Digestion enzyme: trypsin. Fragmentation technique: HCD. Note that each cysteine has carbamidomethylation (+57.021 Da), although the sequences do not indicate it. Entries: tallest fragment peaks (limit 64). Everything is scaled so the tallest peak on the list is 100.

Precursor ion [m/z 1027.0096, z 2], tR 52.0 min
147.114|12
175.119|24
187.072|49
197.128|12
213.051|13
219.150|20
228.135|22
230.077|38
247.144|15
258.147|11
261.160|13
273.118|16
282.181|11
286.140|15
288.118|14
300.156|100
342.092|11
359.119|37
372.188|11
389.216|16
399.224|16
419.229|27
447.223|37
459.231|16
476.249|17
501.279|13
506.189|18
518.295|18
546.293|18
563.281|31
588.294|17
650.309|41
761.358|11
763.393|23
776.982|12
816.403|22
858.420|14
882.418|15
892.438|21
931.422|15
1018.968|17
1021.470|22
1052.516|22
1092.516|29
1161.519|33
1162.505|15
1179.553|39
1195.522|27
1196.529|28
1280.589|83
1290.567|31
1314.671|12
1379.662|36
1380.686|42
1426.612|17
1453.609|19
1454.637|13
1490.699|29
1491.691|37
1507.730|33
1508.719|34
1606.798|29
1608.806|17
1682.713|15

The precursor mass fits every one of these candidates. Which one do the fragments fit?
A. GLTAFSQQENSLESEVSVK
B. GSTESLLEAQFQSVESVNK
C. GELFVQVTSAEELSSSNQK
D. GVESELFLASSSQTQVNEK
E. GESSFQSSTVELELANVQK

Choice C (GELFVQVTSAEELSSSNQK). Matched fragment ions of the b and y series: 2 for A, 2 for B, 18 for C, 2 for D and 2 for E.

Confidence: 99%
Labelled peaks:
300.16,b3
1280.59,y12
187.07,b2
650.31,y6
1179.55,y11
1491.69,y14-NH3 iso1
447.22,b4
1379.66,y13
1507.73,y14
563.28,y5
1606.80,y15
1490.70,y14-NH3
1092.52,y10
419.23,a4
763.39,y7
228.14,internal VQ
1021.47,y9
892.44,y8
219.15,internal FV-CO
518.30,a5
546.29,b5
476.25,y4
389.22,y3
1162.51,y11-NH3
247.14,internal FV
288.12,internal SAE
261.16,internal LF
147.11,y1
258.15,y2-NH3
372.19,y3-NH3